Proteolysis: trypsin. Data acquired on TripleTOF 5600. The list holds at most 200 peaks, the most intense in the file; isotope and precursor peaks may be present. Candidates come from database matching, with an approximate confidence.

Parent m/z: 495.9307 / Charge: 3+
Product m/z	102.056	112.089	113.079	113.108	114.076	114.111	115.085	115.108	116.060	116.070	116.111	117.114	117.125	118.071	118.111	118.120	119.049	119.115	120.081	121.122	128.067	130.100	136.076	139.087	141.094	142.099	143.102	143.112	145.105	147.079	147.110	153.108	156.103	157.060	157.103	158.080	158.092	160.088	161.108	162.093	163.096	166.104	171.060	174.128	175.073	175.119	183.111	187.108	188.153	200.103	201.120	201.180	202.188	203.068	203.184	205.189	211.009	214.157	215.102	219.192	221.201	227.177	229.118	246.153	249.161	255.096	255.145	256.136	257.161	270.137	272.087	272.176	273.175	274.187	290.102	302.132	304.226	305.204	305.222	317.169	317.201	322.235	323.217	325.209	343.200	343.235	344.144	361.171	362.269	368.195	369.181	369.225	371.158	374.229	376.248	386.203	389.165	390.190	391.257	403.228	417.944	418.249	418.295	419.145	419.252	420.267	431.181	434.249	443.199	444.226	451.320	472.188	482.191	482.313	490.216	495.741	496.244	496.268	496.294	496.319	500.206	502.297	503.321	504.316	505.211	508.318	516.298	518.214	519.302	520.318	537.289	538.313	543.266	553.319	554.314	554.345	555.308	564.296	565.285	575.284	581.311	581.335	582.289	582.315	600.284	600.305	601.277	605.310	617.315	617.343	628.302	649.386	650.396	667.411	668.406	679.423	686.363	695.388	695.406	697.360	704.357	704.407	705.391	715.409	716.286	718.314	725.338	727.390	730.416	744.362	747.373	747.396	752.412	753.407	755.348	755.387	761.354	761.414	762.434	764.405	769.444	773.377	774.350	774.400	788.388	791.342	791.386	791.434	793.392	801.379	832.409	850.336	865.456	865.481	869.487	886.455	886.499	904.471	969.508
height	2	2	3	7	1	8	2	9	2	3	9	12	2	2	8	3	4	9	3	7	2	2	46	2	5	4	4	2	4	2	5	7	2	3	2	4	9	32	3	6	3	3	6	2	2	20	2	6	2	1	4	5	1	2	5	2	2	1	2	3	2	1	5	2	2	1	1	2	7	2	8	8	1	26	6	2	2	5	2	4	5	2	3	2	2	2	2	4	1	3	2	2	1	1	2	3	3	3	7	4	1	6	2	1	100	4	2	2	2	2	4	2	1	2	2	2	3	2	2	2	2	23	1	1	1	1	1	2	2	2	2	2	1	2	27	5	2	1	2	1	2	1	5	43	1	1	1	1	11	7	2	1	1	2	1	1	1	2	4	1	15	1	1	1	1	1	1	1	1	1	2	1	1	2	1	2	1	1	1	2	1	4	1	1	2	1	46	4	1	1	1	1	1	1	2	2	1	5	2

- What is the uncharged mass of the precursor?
  1484.770 Da, i.e. (m/z − 1.00728) × 3.

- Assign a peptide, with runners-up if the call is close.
  [+304.2054]-NYLSSDVEVR (almost certain)

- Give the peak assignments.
  102.056: imm(E); 113.108: reporter ion; 114.111: reporter ion; 115.108: reporter ion; 116.111: reporter ion; 117.114: reporter ion; 118.111: reporter ion; 118.120: reporter ion; 119.115: reporter ion; 121.122: reporter ion; 136.076: imm(Y); 157.060: int. SS-H2O; 158.092: y1-NH3; 175.073: int. SS; 175.119: y1; 187.108: int. DV-CO; 215.102: int. DV; 229.118: int. VE; 257.161: y2-NH3; 274.187: y2; 302.132: int. SDV; 344.144: int. DVE; 386.203: y3-NH3; 389.165: int. SSDV; 391.257: a1; 403.228: y3; 419.252: b1; 444.226: y8-NH3++; 502.297: y4; 554.314: a2; 564.296: b2-H2O; 565.285: b2-NH3; 582.315: b2; 600.305: y5-NH3; 617.315: y5; 667.411: a3; 695.406: b3; 704.357: y6; 773.377: y7-H2O; 774.350: y7-NH3; 791.386: y7; 886.455: y8-H2O; 904.471: y8

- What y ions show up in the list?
  y1, y2, y3, y4, y5, y6, y7 and y8.

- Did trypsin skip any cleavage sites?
  Zero.